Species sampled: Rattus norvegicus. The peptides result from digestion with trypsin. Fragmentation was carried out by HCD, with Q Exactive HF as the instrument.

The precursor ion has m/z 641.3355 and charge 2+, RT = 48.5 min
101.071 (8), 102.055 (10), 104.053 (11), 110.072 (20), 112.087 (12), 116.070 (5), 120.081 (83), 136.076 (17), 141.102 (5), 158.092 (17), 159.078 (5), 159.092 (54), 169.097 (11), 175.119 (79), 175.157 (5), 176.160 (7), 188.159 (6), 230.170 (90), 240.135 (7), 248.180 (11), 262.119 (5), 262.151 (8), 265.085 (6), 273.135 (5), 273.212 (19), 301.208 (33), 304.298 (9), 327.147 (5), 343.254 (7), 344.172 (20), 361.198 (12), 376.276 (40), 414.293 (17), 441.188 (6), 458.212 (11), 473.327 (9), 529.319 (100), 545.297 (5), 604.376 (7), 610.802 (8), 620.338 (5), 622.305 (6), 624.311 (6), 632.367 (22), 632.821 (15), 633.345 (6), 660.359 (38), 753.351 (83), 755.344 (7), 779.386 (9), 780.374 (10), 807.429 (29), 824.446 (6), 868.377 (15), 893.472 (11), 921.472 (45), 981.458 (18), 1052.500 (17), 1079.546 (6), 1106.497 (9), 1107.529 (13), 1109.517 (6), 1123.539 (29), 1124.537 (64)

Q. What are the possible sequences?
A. [+229.1629]-ALDMFNWR (confident, 99%)

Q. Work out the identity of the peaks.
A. immonium M (104.053); immonium R-NH3 (112.087); immonium F (120.081); y1-NH3 (158.092); immonium W (159.092); y1 (175.119); whole tag (230.170); int FN (262.119); a1 (273.212); b1 (301.208); y2-NH3 (344.172); y2 (361.198); b2 (414.293); y3-NH3 (458.212); b3 (529.319); y4 (622.305); a4 (632.367); prec-NH3++ (632.821); b4 (660.359); y5 (753.351); b5 (807.429); y6 (868.377); a6 (893.472); b6 (921.472); y7 (981.458)

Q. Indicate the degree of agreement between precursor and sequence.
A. The expected m/z is 641.3342, making the error +2.0 ppm.

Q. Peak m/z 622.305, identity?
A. m/z 622.305 is assigned as y4, that is, the last 4 residues (FNWR), charge 1+.

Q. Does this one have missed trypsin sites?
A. Missed sites: 0.